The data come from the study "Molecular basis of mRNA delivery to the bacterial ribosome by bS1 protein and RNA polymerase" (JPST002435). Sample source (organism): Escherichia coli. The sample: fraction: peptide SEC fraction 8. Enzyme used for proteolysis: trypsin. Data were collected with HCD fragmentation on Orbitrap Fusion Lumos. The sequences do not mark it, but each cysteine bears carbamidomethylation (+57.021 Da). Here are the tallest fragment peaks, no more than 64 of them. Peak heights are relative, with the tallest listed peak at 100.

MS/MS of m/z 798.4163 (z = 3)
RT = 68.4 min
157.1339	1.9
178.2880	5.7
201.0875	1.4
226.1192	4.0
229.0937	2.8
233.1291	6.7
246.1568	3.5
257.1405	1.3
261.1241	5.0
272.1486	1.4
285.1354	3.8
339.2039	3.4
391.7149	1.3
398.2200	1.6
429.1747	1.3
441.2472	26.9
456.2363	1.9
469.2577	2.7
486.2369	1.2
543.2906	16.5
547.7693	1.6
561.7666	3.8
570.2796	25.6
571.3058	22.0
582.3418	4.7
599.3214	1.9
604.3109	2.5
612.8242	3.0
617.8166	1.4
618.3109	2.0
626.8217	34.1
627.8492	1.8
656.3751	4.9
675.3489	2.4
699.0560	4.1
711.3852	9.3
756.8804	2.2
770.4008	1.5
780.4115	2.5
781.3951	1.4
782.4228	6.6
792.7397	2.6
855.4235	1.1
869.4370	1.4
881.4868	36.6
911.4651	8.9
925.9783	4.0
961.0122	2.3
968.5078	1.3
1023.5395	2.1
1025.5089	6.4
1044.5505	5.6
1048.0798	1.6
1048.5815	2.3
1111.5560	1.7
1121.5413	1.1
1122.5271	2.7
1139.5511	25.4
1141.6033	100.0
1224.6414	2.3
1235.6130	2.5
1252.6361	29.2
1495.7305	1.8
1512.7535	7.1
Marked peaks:
ion	m/z
int EA	201.0875
int PQ	226.1192
int NN	229.0937
int PY-CO	233.1291
y(2)	246.1568
a(2)	257.1405
int PY	261.1241
y(5)(2+)	272.1486
b(2)	285.1354
int PQL	339.2039
b(7)(2+)	391.7149
b(3)	398.2200
int AENN	429.1747
y(8)(2+)	441.2472
b(8)(2+)	456.2363
b(4)	469.2577
int PYPQ	486.2369
y(5)	543.2906
b(10)-NH3(2+)	561.7666
b(10)(2+)	570.2796
y(10)(2+)	571.3058
b(5)	582.3418
int PYPQL	599.3214
b(11)-H2O(2+)	617.8166
b(11)-NH3(2+)	618.3109
b(11)(2+)	626.8217
y(11)(2+)	627.8492
y(6)	656.3751
b(12)(2+)	675.3489
b(6)	711.3852
b(13)(2+)	756.8804
b(7)	782.4228
precursor-NH3(3+)	792.7397
b(15)(2+)	869.4370
y(8)	881.4868
b(8)	911.4651
b(16)(2+)	925.9783
b(9)	1025.5089
y(9)	1044.5505
a(10)	1111.5560
b(10)-H2O	1121.5413
b(10)-NH3	1122.5271
b(10)	1139.5511
y(10)	1141.6033
a(11)	1224.6414
b(11)-NH3	1235.6130
b(11)	1252.6361
b(13)-NH3	1495.7305
b(13)	1512.7535
Match: HFLALEAENNLPYPQLPAEAR
Confidence: 0.99
Share of listed intensity explained: 93% | Source protein: Uncharacterized protein YjjI (yjjI, P37342) | Position in protein: 29-49 | Species: Escherichia coli | Precursor neutral mass: 2392.227 Da